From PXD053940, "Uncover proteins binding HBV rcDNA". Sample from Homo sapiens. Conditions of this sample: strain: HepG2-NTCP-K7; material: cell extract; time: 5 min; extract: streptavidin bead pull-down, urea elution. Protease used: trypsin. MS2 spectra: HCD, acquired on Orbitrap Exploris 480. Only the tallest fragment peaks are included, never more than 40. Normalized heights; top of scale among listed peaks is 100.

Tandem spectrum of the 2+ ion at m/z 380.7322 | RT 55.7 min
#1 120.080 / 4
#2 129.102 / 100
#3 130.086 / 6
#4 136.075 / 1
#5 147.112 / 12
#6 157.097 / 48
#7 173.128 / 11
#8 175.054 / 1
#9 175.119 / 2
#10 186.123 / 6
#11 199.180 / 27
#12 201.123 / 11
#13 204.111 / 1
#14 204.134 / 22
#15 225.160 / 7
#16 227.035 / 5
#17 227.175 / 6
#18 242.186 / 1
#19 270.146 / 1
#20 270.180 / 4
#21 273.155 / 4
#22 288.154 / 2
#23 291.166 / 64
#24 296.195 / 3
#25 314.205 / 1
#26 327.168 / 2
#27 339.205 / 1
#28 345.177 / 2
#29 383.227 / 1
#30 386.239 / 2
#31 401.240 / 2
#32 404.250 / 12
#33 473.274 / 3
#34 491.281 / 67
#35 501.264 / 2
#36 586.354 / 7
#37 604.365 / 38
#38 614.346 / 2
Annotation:
147.112 → y1
204.134 → y2
291.166 → y3
404.250 → y4
491.281 → y5
604.365 → y6
157.097 → b1
270.180 → b2
614.346 → b6
130.086 → y1-NH3
186.123 → y2-H2O
273.155 → y3-H2O
386.239 → y4-H2O
473.274 → y5-H2O
586.354 → y6-H2O
339.205 → b3-H2O
129.102 → a1
242.186 → a2
173.128 → int(LS-CO)
201.123 → int(LS)
270.146 → int(SIS-H2O)
288.154 → int(SIS)
296.195 → int(LSI-H2O)
314.205 → int(LSI)
345.177 → int(SISG)
401.240 → int(LSIS)
Interpretation: (carb)-LLSISGK (0.90)
Elemental formula: C33H61N9O11; Theoretical neutral mass: 759.4491 Da; Explained intensity: 88%; Bond coverage: 6 of 6; Measured neutral mass: 759.450 Da